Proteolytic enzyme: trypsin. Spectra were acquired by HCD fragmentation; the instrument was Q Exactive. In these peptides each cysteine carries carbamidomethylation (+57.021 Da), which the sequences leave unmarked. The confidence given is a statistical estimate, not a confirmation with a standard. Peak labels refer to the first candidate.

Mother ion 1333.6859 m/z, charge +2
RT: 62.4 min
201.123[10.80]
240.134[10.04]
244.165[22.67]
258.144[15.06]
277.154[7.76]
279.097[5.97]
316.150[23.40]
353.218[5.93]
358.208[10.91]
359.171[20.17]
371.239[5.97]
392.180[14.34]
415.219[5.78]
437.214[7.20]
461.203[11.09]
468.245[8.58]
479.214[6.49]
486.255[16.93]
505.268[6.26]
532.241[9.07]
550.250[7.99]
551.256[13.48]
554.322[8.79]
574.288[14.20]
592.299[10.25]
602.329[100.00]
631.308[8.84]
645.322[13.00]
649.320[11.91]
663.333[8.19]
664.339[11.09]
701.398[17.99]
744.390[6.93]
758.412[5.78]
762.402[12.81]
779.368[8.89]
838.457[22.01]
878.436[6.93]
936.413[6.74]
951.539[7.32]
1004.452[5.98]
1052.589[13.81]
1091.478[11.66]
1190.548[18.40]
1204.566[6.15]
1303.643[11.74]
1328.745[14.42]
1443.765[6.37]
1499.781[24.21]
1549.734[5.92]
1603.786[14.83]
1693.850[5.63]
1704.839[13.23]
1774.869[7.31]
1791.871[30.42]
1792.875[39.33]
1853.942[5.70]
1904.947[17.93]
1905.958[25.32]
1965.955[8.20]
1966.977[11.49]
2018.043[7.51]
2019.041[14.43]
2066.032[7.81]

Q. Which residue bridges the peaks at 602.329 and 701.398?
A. The distance between the peaks is 99.069, which fits the residue mass of valine (V), 99.068.

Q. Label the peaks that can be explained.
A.
244.17	y2 +PK
358.21	y3 +N
602.33	y5 +PF
701.40	y6 +V
838.46	y7 +H
951.54	y8 +I
1052.59	y9 +T
1328.75	y11 +YI
1443.77	y12 +D
1603.79	y13 +C
1704.84	y14 +T
1791.87	y15 +S
1904.95	y16 +L
2018.04	y17 +L
258.14	b3 +AVS
486.26	b5 +LD
649.32	b6 +Y
762.40	b7 +L
1965.96	b17
240.13	b3-18
353.22	b4-18
468.25	b5-18
631.31	b6-18
744.39	b7-18
201.12	internal-SL
277.15	internal-YL
279.10	internal-DY
316.15	internal-SLD
359.17	internal-PFN
392.18	internal-LDY
415.22	internal-VSLD
479.21	internal-SLDY
505.27	internal-LDYL
1792.88	y15 iso1
1905.96	y16 iso1
2019.04	y17 iso1

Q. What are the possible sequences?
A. AVSLDYLLSTCDYITIHVPFNPK
Confidence in the match: very strong

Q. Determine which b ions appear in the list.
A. b3, b5, b6, b7 and b17.

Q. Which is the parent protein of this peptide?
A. D-3-phosphoglycerate dehydrogenase (Cthe_3035, A3DJV2, Acetivibrio thermocellus), residues 185 to 207.

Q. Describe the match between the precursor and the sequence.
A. The calculated m/z equals 1333.6804; accordingly, the error equals +4.2 ppm.

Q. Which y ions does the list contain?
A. y2, y3, y5, y6, y7, y8, y9, y11, y12, y13, y14, y15, y16 and y17.